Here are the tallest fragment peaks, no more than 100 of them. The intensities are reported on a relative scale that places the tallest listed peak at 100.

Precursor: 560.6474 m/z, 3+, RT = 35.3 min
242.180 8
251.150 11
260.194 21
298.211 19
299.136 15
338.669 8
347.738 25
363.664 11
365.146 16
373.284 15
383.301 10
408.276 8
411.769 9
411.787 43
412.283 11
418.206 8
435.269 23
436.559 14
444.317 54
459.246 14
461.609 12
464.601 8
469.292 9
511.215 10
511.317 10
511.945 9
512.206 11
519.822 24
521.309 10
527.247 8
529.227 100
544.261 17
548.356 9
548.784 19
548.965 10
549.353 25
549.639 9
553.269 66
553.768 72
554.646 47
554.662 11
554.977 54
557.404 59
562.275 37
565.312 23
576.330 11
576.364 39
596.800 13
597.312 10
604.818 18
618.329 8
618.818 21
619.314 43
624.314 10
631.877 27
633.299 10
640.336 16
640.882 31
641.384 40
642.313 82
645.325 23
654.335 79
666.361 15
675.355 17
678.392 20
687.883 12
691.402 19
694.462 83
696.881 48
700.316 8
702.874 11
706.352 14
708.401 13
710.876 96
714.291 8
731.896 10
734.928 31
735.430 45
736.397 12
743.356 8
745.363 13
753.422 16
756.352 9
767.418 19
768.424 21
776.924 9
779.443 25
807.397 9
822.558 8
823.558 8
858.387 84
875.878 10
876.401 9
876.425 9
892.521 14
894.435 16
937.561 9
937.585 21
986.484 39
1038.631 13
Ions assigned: b5 529.227; b13(2+) 710.876; b8 858.387; y6 694.462; b6 642.313; b12(2+) 654.335; b10-NH3(2+) 553.768; b10-H2O(2+) 553.269; y5 557.404; y4 444.317; p-NH3(3+) 554.977; p-H2O(3+) 554.646; y13(2+) 13C 735.430; y7(2+) 411.787; y11(2+) 13C 641.384; b9 986.484; y10(2+) 576.364; b10(2+) 562.275; y11(2+) 640.882; y13(2+) 734.928; y11-H2O(2+) 631.877; y6(2+) 347.738; y9(2+) 519.822; int. HIAL 435.269; b12-H2O(2+) 645.325; y8 937.585; y2 260.194; b11(2+) 618.818; y12(2+) 691.402; b14(2+) 767.418; b3 299.136; y3 373.284; y9 1038.631; int. HI 251.150; b5-NH3 512.206; b5-H2O 511.215; y8(2+) 469.292; b7 743.356; y7 822.558; y7 13C 823.558
Possible sequences:
- QT(-h2o)STELTDKHIALLK | medium
- QTS(-h2o)TELTDKHIALLK | very low
Precursor neutral mass: 1678.920 Da

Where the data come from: Sample organism: Adineta vaga. Sample conditions: material: whole animal soluble protein extract. Protein cleavage by trypsin. Tandem mass spectra were obtained on timsTOF Pro.